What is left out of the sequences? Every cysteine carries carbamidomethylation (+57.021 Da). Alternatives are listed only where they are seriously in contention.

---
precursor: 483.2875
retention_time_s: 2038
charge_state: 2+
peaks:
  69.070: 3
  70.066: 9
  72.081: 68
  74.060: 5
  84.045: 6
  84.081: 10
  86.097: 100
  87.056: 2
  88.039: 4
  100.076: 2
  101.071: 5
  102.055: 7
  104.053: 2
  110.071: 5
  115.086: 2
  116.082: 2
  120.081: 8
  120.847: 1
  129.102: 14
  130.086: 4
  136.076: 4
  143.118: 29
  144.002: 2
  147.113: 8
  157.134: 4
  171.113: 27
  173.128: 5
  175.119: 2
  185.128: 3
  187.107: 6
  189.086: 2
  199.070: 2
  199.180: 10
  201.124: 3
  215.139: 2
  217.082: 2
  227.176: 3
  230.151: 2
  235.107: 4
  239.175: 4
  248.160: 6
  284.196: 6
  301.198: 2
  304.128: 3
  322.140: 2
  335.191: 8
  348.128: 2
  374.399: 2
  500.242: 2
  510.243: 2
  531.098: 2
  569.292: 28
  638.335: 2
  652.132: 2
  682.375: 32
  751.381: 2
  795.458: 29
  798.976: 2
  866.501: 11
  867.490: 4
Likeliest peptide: VAILSFSTK
Chance of being right: 0.99
Not ruled out: nothing close
Elemental formula: C45H76N10O13
Calculated mass: 964.5593 Da
Precursor error: +1.2 ppm
Cleavages seen: 7 of 8
Measured neutral mass: 964.560 Da
Interpreted peaks: 147.11 = y1, 248.16 = y2, 335.19 = y3, 569.29 = y5, 682.38 = y6, 795.46 = y7, 866.50 = y8, 171.11 = b2, 284.20 = b3, 129.10 = y1-H2O, 130.09 = y1-NH3, 230.15 = y2-H2O, 143.12 = a2, 157.13 = internal-AI-CO, 173.13 = internal-LS-CO, 185.13 = internal-AI, 189.09 = internal-ST, 199.18 = internal-IL-CO, 201.12 = internal-LS, 227.18 = internal-IL, 235.11 = internal-SF, 304.13 = internal-SFS-H2O, 322.14 = internal-SFS, 72.08 = imm. V, 74.06 = imm. T, 84.08 = imm. K-NH3, 86.10 = imm. L/I, 120.08 = imm. F

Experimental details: Species in the dataset: Anaerostipes caccae and Pseudoramibacter alactolyticus. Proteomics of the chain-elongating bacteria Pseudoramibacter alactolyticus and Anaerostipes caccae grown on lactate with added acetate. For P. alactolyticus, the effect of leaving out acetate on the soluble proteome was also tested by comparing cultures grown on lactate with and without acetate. Conditions of this sample: material: cells; time: mid-exponential phase. The proteins were cleaved with trypsin. The instrument was Q Exactive, and the fragmentation method was HCD.